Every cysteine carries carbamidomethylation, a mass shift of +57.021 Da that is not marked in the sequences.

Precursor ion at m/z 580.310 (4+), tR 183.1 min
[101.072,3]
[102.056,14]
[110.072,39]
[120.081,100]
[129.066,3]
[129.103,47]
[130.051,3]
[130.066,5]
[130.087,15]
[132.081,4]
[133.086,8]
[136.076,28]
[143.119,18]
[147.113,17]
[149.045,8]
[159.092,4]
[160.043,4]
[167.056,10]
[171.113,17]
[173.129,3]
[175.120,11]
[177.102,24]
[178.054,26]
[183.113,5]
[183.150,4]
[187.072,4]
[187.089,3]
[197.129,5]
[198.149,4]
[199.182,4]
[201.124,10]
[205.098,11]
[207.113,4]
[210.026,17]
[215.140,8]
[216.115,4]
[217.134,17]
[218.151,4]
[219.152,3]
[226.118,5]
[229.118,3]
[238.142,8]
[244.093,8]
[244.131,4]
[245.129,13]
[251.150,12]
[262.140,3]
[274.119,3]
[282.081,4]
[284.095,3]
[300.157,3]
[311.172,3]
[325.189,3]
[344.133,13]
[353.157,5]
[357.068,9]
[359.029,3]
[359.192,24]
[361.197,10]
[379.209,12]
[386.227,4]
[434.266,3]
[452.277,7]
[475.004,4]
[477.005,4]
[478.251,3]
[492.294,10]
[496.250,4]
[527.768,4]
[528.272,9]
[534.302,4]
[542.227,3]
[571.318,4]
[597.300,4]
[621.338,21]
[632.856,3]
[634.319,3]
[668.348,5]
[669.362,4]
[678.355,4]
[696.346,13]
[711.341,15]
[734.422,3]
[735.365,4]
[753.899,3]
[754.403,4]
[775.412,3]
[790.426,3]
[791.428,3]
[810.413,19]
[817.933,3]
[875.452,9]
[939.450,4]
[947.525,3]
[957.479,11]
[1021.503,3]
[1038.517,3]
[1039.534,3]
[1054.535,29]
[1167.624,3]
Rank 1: IGFGSFVDKTVLPFVNTHPDK
Probability correct: 99%
PTMs: none | Calculated monoisotopic mass: 2317.2107 Da | Intensity explained: 43% | Bond coverage: 11 of 20 | Protein's organism: Homo sapiens
Fragment matches: 110.072 = imm. H | 120.081 = imm. F | 129.103 = y1-H2O | 130.087 = y1-NH3 | 143.119 = a2 | 147.113 = y1 | 171.113 = b2 | 244.131 = y2-H2O | 262.140 = y2 | 353.157 = int NTH | 359.192 = y3 | 496.250 = y4 | 527.768 = y9^2+ | 597.300 = y5 | 632.856 = b12^2+ | 696.346 = int PFVNTH | 711.341 = y6 | 810.413 = y7 | 957.479 = y8 | 1054.535 = y9 | 1167.624 = y10

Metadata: The sample originates from Homo sapiens. Experimental condition: material: peripheral blood mononuclear cells; treatment: inflammatory stimulation plus dexamethasone; extract: cytoplasmic proteins. The digest was prepared with trypsin. Fragmented using HCD.